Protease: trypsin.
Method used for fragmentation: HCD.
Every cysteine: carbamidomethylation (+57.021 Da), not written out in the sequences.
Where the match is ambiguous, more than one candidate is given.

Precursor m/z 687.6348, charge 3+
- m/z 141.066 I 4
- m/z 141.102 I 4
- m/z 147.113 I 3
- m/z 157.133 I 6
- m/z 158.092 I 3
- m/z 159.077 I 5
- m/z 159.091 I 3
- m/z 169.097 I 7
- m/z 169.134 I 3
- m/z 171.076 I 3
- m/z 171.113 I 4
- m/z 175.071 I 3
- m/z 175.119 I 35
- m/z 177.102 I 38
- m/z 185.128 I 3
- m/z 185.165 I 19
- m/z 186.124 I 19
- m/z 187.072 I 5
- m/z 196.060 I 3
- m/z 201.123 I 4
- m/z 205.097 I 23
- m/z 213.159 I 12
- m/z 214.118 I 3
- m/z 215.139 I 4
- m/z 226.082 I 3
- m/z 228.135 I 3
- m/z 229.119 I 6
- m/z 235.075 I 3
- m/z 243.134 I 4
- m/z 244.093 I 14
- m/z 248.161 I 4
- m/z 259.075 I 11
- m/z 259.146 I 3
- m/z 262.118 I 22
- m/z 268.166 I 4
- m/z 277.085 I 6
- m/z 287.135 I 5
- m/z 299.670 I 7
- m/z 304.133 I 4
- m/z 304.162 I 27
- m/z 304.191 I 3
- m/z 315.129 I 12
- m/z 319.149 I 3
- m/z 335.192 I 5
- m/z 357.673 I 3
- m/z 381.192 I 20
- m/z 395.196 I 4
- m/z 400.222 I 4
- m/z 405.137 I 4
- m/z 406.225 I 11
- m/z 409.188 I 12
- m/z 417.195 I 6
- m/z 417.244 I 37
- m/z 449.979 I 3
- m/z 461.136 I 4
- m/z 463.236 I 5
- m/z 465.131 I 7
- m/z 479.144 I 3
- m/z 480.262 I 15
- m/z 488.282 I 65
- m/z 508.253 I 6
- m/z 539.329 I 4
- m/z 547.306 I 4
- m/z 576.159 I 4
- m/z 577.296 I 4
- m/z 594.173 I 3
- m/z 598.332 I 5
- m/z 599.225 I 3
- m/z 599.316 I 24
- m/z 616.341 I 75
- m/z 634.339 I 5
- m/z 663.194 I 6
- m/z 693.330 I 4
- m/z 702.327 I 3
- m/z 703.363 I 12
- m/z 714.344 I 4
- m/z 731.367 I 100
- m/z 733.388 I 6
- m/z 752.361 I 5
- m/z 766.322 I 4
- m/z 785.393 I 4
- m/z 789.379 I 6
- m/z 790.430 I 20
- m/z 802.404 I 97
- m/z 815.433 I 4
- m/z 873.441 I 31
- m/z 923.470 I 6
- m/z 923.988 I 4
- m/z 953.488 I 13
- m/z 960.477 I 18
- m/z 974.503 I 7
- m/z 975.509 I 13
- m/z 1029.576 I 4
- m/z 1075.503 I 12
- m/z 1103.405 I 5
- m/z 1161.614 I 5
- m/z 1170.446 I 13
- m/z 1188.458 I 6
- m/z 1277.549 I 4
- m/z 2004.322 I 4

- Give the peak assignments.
  141.07 internal SA-H2O, 157.13 internal AI-CO, 158.09 y1-NH3, 159.08 internal SA, 175.12 y1, 177.10 a2, 185.13 internal AI, 187.07 internal AD, 201.12 internal VE-CO, 205.10 b2, 215.14 internal IE-CO, 229.12 internal VE, 235.08 internal M[Oxidation]S, 243.13 internal IE, 244.09 internal DQ, 259.08 internal EM[Oxidation]-H2O, 262.12 b3, 277.09 internal EM[Oxidation], 287.14 y2-NH3, 299.67 y5-H2O^2, 304.16 y2, 315.13 internal ADQ, 357.67 y6-NH3^2, 381.19 a4, 400.22 y3-NH3, 409.19 b4, 417.24 y3, 465.13 internal M[Oxidation]SDD, 479.14 internal EM[Oxidation]SD, 480.26 a5, 488.28 y4, 508.25 b5, 598.33 y5-H2O, 599.32 y5-NH3, 616.34 y5, 714.34 y6-NH3, 731.37 y6, 766.32 b7-H2O, 802.40 y7, 873.44 y8, 960.48 y9, 1075.50 y10, 1170.45 b11-H2O, 1188.46 b11, 1277.55 y12

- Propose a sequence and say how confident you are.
  GFGFVEM[Oxidation]SDDSAADQAIER
Est. probability: 99%
Not ruled out: n/a